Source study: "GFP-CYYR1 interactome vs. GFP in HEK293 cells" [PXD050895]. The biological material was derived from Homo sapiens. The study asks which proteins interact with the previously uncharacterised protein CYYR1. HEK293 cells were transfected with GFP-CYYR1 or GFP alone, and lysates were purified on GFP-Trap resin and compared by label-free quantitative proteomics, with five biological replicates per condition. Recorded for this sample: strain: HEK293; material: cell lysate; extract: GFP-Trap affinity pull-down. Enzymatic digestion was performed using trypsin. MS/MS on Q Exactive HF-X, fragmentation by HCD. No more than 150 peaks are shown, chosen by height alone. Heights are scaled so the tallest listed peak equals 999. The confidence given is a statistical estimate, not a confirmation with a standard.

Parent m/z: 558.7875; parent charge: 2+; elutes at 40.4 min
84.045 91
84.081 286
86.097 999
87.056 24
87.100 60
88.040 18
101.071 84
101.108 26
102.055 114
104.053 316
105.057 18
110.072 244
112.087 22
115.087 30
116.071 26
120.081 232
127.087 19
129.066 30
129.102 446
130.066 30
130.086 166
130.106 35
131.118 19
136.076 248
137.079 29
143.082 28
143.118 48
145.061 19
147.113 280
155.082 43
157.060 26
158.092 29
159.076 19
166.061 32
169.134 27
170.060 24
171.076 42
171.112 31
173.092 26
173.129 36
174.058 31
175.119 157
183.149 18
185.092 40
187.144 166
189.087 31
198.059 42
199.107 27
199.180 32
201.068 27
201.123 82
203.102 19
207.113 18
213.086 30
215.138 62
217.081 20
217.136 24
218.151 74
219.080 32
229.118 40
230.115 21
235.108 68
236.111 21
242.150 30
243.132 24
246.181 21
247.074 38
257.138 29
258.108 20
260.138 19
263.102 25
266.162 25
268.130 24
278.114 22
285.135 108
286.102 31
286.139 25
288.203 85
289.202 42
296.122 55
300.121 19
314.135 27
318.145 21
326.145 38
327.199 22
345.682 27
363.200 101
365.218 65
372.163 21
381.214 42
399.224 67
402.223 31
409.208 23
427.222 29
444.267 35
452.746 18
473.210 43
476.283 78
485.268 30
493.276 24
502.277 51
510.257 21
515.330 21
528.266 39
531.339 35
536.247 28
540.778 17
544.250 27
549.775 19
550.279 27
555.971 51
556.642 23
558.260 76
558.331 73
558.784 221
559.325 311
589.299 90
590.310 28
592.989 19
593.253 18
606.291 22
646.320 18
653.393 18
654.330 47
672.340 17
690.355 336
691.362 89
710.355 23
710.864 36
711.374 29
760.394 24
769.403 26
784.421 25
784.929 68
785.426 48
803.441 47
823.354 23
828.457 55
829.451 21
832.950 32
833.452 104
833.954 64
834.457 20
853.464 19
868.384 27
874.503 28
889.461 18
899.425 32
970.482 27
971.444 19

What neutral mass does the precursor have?
Result 1115.560 Da; calc: (m/z − 1.00728) × 2.

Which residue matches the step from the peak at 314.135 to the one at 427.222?
Observed difference: 113.087. Matching residue: leucine or isoleucine (L/I). Residue mass: 113.084.

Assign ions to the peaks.
m/z 147.113: y1
m/z 218.151: y2
m/z 365.218: y3
m/z 502.277: y4
m/z 690.355: y6
m/z 345.682: y6 2+
m/z 803.441: y7
m/z 402.223: y7 2+
m/z 452.746: y8 2+
m/z 213.086: b2
m/z 314.135: b3
m/z 427.222: b4
m/z 528.266: b5
m/z 899.425: b8
m/z 129.102: y1-H2O
m/z 130.086: y1-NH3
m/z 201.123: y2-NH3
m/z 672.340: y6-H2O
m/z 296.122: b3-H2O
m/z 409.208: b4-H2O
m/z 510.257: b5-H2O
m/z 84.045: a1
m/z 185.092: a2
m/z 399.224: a4
m/z 550.279: precursor-NH3 2+
m/z 558.784: precursor 2+
m/z 171.076: internal TS-H2O
m/z 187.144: internal TI-CO
m/z 189.087: internal TS
m/z 203.102: internal TT
m/z 215.138: internal TI
m/z 257.138: internal HF-CO
m/z 285.135: internal HF
m/z 326.145: internal TSH
m/z 372.163: internal SHF
m/z 473.210: internal TSHF
m/z 84.081: K-NH3 immonium
m/z 86.097: L/I immonium
m/z 101.071: Q immonium
m/z 101.108: K immonium
m/z 110.072: H immonium
m/z 120.081: F immonium
m/z 87.100: L/I immonium iso1
m/z 130.106: y1-H2O iso1
m/z 286.139: internal HF iso1
m/z 691.362: y6 iso1

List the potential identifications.
[Gln->pyro-Glu]-QTTITSHFAK
Confidence: 99%
Next best: -

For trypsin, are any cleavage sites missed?
Count: 0.

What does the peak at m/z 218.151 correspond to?
m/z 218.151, ion y2, the last 2 residues (AK), charge 1+.

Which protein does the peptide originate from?
DNA (cytosine-5)-methyltransferase 1 (DNMT1, P26358), residues 164 to 173.